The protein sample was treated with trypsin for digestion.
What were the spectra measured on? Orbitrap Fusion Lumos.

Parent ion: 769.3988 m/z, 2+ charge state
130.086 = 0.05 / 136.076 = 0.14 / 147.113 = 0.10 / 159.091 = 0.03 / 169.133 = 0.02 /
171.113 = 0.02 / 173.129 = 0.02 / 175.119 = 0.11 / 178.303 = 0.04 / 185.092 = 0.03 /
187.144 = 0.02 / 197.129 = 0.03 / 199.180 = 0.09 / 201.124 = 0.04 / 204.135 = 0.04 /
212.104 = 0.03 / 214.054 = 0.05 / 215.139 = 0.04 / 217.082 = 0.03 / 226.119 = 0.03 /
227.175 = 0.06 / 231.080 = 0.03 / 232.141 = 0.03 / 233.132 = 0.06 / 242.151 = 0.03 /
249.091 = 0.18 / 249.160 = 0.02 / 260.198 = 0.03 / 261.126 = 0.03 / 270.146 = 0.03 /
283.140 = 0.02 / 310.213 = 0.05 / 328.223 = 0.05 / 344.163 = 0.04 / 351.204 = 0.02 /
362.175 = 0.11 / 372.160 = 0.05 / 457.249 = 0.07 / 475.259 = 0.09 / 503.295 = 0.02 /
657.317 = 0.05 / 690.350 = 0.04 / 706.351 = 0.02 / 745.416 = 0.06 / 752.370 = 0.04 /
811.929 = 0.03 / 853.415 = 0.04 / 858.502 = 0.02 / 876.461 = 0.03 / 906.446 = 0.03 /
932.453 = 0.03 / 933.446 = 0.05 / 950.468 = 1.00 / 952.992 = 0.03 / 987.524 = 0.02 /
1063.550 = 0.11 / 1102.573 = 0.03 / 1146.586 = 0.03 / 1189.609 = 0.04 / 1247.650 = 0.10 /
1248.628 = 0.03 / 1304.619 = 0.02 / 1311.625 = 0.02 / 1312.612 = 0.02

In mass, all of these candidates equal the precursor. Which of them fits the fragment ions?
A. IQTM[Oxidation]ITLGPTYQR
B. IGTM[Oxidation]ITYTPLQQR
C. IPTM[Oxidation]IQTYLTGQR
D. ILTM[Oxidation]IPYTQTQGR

D; ILTM[Oxidation]IPYTQTQGR.

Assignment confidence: high, 90%
Matched peaks: y1 = 175.12 | y2 = 232.14 | y6 = 690.35 | y7 = 853.42 | y8 = 950.47 | y9 = 1063.55 | y11 = 1311.63 | b2 = 227.18 | b3 = 328.22 | b4 = 475.26 | y8-H2O = 932.45 | y8-NH3 = 933.45 | y10-CH4SO = 1146.59 | b3-H2O = 310.21 | b4-H2O = 457.25 | a2 = 199.18 | internal LT-CO = 187.14 | internal LT-H2O = 197.13 | internal LT = 215.14 | internal TM[Oxidation]-H2O = 231.08 | internal M[Oxidation]I-CO = 233.13 | internal TM[Oxidation] = 249.09 | internal M[Oxidation]I = 261.13 | internal LTM[Oxidation]-H2O = 344.16 | internal LTM[Oxidation] = 362.18 | Imm-Y = 136.08